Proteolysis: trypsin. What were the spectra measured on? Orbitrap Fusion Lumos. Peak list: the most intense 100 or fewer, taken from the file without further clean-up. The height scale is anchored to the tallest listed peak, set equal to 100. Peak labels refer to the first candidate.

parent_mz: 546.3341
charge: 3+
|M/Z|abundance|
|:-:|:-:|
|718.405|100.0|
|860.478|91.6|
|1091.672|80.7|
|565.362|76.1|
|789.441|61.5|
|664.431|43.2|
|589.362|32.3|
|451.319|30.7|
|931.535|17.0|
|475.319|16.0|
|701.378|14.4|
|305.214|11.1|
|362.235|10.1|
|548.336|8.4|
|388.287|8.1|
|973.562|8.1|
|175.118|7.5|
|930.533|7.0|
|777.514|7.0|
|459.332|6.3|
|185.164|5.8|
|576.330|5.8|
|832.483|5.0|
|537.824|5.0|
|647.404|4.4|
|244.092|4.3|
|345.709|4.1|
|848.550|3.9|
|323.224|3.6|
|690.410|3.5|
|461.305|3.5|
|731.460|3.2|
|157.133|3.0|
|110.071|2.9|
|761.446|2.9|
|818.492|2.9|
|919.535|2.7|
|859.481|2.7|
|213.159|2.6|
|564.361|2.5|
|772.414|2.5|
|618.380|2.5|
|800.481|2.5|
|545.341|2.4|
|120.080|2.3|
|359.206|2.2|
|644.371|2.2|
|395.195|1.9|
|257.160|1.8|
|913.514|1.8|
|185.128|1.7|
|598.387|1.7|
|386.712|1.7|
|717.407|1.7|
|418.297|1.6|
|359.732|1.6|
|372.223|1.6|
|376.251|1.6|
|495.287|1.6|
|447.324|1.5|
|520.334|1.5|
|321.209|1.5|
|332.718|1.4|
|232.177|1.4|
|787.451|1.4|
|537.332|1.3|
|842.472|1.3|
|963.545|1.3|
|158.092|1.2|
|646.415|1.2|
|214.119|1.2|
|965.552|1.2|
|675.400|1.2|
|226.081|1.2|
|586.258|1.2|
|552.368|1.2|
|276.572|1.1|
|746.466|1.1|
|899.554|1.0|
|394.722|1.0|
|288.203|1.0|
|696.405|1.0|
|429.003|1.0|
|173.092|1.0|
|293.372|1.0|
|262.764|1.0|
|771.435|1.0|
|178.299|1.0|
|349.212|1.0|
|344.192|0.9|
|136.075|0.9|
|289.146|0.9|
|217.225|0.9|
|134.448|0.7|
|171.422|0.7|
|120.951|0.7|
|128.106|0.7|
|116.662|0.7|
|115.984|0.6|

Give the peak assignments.
y1: 451.32
y2: 565.36
y3: 664.43
y3^2: 332.72
y4: 777.51
y5: 848.55
b1: 362.24
b2: 475.32
b3: 589.36
b4: 718.41
b5: 789.44
b6: 860.48
b7: 973.56
y2-17: 548.34
y3-17: 647.40
b4-17: 701.38
b5-18: 771.44
b5-17: 772.41
b6-18: 842.47
a2: 447.32
a4: 690.41
a5: 761.45
a6: 832.48
AI-28 internal: 157.13
AI internal: 185.13
IV-28 internal: 185.16
IV internal: 213.16
VN internal: 214.12
NE-18 internal: 226.08
NE internal: 244.09
tag ion: 305.21

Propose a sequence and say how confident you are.
(tmtpro)-GLNEAAIVNK(tmtpro) [very high, 99%]